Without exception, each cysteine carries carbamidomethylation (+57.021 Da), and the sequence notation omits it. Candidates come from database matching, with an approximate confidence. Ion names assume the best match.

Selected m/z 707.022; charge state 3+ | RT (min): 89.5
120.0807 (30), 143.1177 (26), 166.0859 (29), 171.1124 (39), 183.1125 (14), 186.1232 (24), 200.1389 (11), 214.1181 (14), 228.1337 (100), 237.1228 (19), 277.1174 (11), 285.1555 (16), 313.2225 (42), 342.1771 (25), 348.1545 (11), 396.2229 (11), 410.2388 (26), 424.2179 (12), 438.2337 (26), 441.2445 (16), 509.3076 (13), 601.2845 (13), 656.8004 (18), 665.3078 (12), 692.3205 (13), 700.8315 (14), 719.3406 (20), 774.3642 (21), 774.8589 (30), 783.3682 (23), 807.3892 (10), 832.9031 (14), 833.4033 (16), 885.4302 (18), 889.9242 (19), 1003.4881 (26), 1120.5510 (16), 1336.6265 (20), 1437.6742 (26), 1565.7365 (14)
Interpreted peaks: y(1) +F 166.0859; y(2) +A 237.1228; y(10) 1120.5510; y(12) +SE 1336.6265; y(13) +T 1437.6742; y(13)++ 719.3406; y(14) +Q 1565.7365; y(14)++ 783.3682; y(15)++ +V 832.9031; y(16)++ +N 889.9242; y(19)++ +GGL 1003.4881; b(2) +IG 171.1124; b(3) +G 228.1337; y(3)-H2O 348.1545; y(14)-H2O++ 774.3642; y(14)-NH3++ 774.8589; b(5)-NH3 438.2337; a(2) 143.1177; a(3) 200.1389; int. NV-CO 186.1232; int. NV 214.1181; int. FE 277.1174; int. GLN 285.1555; int. NVQ 342.1771; immonium F 120.0807; y(15)++ M+1 833.4033
Top hit: IGGLNVQTSESGLRGHFEAF
Confidence: 99%
Mods: none
Chemical formula: C93H143N27O30
Share of listed intensity explained: 73%
Bonds covered: 11 of 19
Protein: Heterogeneous nuclear ribonucleoprotein A0 (HNRNPA0, Q13151)
Precursor neutral mass: 2118.044 Da
Order not fixed by the main ion series: S9-E10, S11-E18

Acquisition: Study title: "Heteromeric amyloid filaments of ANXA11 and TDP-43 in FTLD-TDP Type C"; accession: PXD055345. The sample comes from Homo sapiens. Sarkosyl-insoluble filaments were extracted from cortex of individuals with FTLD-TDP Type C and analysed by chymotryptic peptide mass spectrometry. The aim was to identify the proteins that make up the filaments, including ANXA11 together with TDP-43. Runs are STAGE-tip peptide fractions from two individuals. Experimental condition: material: prefrontal cortex, sarkosyl-insoluble filament extract; clinical group: FTLD-TDP type C; extract: sarkosyl-insoluble, chymotrypsin digest; fraction: 1. enzyme=chymotrypsin. Spectra were recorded on Q Exactive Plus using HCD fragmentation.